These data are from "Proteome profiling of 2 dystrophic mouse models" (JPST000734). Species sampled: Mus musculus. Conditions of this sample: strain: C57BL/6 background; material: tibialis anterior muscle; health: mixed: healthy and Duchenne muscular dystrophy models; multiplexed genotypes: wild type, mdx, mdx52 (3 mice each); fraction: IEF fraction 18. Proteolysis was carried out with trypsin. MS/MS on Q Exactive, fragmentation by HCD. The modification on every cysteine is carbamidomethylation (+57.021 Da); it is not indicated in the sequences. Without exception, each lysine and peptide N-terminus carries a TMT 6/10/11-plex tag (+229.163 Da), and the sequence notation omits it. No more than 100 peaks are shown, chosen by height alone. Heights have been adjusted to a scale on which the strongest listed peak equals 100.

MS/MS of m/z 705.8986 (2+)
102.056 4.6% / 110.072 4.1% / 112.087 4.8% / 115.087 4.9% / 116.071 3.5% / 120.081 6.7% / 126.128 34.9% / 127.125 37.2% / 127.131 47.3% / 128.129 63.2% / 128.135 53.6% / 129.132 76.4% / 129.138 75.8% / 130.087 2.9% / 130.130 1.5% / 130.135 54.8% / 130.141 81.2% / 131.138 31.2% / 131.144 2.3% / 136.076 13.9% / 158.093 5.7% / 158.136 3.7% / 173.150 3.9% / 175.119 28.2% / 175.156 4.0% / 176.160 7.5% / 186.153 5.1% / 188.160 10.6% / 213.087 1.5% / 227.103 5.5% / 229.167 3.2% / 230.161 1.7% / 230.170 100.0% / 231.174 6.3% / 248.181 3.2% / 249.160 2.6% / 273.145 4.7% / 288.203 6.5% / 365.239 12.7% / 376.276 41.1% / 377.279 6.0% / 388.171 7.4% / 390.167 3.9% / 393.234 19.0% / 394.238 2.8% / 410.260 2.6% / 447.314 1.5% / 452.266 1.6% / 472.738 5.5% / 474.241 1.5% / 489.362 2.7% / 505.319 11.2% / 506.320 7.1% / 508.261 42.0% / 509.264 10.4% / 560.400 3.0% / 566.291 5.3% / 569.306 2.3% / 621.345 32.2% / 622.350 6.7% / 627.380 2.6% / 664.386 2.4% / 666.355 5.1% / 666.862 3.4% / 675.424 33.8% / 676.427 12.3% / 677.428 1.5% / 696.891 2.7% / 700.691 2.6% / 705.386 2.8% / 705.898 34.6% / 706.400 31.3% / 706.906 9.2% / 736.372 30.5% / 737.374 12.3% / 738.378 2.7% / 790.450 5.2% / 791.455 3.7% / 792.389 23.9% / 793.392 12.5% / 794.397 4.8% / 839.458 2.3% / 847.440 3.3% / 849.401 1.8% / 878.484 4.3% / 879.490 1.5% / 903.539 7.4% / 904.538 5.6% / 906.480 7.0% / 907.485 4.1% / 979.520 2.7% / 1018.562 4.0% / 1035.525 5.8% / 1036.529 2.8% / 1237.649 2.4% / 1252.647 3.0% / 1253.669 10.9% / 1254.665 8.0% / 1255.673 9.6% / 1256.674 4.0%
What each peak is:
- 376.276: y1
- 505.319: y2
- 675.424: y4
- 790.450: y5
- 903.539: y6
- 1018.562: y7
- 393.234: b1
- 508.261: b2
- 621.345: b3
- 736.372: b4
- 906.480: b6
- 1035.525: b7
- 365.239: a1
- 878.484: a6
- 696.891: precursor-H2O++
- 705.898: precursor++
- 102.056: E immonium
- 136.076: Y immonium
- 230.170: cleaved tag
- 126.128: reporter ion
- 127.125: reporter ion
- 127.131: reporter ion
- 128.129: reporter ion
- 128.135: reporter ion
- 129.132: reporter ion
- 129.138: reporter ion
- 130.130: reporter ion
- 130.135: reporter ion
- 130.141: reporter ion
- 131.138: reporter ion
- 131.144: reporter ion
- 231.174: cleaved tag 13C
- 377.279: y1 13C
- 394.238: b1 13C
- 506.320: y2 13C
- 509.264: b2 13C
- 622.350: b3 13C
- 676.427: y4 13C
- 677.428: y4 13C2
- 706.400: precursor++ 13C
- 706.906: precursor++ 13C2
- 737.374: b4 13C
- 738.378: b4 13C2
- 791.455: y5 13C
- 879.490: a6 13C
- 904.538: y6 13C
- 907.485: b6 13C
- 1036.529: b7 13C
Suggested sequence: YDLDGLEK (almost certain, 99%)
Mods: only the fixed ones
Elemental formula: C58[13C]8H105N11[15N]2O20
Calculated mass: 1409.7808 Da
Mass error: +1.3 ppm
Bond coverage: 6 of 7
Protein: Torsin-4A (Tor4a, Q8BH02)
Residues: 143-150
Organism: Mus musculus
Observed mass: 1409.783 Da